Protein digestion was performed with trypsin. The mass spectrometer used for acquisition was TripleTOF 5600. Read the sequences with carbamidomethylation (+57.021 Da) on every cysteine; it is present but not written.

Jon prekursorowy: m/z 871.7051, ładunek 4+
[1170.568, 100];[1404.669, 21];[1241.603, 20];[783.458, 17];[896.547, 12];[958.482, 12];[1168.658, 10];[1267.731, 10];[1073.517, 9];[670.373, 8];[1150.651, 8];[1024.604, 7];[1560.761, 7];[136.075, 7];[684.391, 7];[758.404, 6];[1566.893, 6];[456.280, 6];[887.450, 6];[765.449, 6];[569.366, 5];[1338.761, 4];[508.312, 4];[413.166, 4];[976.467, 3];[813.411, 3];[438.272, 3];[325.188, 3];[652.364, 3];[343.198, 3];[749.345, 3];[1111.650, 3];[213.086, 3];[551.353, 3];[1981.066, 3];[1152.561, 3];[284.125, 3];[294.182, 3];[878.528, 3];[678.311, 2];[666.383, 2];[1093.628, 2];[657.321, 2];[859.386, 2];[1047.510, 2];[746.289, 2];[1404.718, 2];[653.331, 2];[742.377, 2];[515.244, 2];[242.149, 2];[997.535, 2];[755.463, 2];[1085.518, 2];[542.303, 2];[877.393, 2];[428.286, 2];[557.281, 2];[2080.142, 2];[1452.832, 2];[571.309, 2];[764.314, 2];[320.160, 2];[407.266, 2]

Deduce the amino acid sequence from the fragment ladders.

Precursor m/z 871.7051 at 4+ works out to 3482.791 Da neutral mass.

y series, reading in from the C-terminus, initial value water plus a proton (19.018):
y2 294.182: +275.164 = tentatively F + K, order unknown
y3 407.266: +113.084 = L/I
y4 508.312: +101.046 = T
y6 758.404: +250.092 = tentatively S + Y, order unknown
y7 887.450: +129.046 = E
y8 958.482: +71.032 = A
y9 1073.517: +115.035 = D
y10 1170.568: +97.051 = P
y11 1241.603: +71.035 = A
y12 1404.669: +163.066 = Y
y? 1560.761: +156.092 = tentatively R, or G + V, order unknown
Beyond the last y ion, up to the whole peptide (MH+): 1923.04 = an unassigned stretch

b series | from N-terminus | start H+ (1.007):
b? 242.149: +241.142 = tentatively L/I + Q, order unknown
b? 343.198: +101.049 = T
b? 456.280: +113.082 = L/I
b? 569.366: +113.086 = L/I
b? 684.391: +115.025 = D
b? 783.458: +99.067 = V
b? 896.547: +113.089 = L/I
b? 1024.604: +128.057 = Q
b? 1111.650: +87.046 = S
b? 1168.658: +57.008 = G
b? 1267.731: +99.073 = V
b? 1338.761: +71.030 = A
b? 1981.066: +642.305 = an unassigned stretch
b? 2080.142: +99.076 = V

Joining the ladders at b 1338.761 and y 1560.761: 585.28 = an unassigned stretch
Joining the ladders at b 1981.066 and y 1560.761: 57.02 = G

Partial sequence: [241.142]TLLDVLQSGVA[585.28]GVYAPDAE[250.092]TL[275.164]. Any L could be I.

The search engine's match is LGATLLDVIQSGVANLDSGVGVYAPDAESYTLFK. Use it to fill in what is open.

LGA weighs 241.143, for the gap of 241.142.
NLDSGV weighs 585.276, for the gap of 585.28.
SY weighs 250.095, for the gap of 250.092.
FK weighs 275.163, for the gap of 275.164.
The peptide's calculated mass is 3482.782 Da.

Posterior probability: 99%
Peak annotations: 136.075 -> imm(Y); 213.086 -> int PD; 242.149 -> b3; 284.125 -> int APD; 294.182 -> y2; 320.160 -> int GVY; 325.188 -> b4-H2O; 343.198 -> b4; 407.266 -> y3; 413.166 -> int PDAE; 428.286 -> a5; 438.272 -> b5-H2O; 456.280 -> b5; 508.312 -> y4; 551.353 -> b6-H2O; 569.366 -> b6; 666.383 -> b7-H2O; 684.391 -> b7; 755.463 -> a8; 758.404 -> y6; 765.449 -> b8-H2O; 783.458 -> b8; 878.528 -> b9-H2O; 887.450 -> y7; 896.547 -> b9; 958.482 -> y8; 1024.604 -> b10; 1073.517 -> y9; 1093.628 -> b11-H2O; 1111.650 -> b11; 1150.651 -> b12-H2O; 1152.561 -> y10-H2O; 1168.658 -> b12; 1170.568 -> y10; 1241.603 -> y11; 1267.731 -> b13; 1338.761 -> b14; 1404.669 -> y12; 1560.761 -> y14; 1981.066 -> b21; 2080.142 -> b22